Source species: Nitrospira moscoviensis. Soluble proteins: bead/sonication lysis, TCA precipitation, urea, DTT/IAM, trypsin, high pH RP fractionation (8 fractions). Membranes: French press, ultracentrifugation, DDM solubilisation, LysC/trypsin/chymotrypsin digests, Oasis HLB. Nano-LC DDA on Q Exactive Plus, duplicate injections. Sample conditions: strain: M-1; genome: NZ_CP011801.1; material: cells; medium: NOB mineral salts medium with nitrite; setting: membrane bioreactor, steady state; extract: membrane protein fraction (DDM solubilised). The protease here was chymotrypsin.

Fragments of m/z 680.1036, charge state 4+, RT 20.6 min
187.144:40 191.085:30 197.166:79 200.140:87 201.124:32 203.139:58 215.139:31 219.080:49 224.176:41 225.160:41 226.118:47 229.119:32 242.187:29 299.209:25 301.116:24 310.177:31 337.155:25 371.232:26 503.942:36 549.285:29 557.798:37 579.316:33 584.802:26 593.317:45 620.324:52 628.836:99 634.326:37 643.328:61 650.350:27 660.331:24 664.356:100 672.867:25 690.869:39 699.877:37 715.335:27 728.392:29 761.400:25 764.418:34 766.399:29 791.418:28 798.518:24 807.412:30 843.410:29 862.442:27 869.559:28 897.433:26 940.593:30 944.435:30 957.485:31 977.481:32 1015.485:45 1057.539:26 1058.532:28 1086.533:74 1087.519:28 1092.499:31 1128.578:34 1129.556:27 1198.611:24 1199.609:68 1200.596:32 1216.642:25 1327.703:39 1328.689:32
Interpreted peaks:
664.356	b13++
628.836	b12++
203.139	y2
620.324	b12-NH3++
593.317	b11++
224.176	b2-H2O
225.160	b2-NH3
1327.703	b13
557.798	b10++
977.481	y9
1092.499	y10
728.392	b14++
549.285	b10-NH3++
242.187	b2
766.399	b22+++
791.418	y7
862.442	y8
371.232	b3
584.802	b11-NH3++
299.209	int(KAV)
1198.611	y12-CH4SO
660.331	y6-NH3
301.116	int(DAN)
Best candidate: KLETARQESAAAAKAVDDANKQM[+15.9949]AAL
Chance of being right: 99%
Theoretical neutral mass: 2716.3814 Da
Mass error: +1.4 ppm
Backbone bonds with an ion: 13 of 25
Source protein: OmpA-like domain-containing protein (NITMOv2_2507, A0A0K2GD97)
Position in protein: 137-162
Taxon: Nitrospira moscoviensis
Termini: one end was not made by the enzyme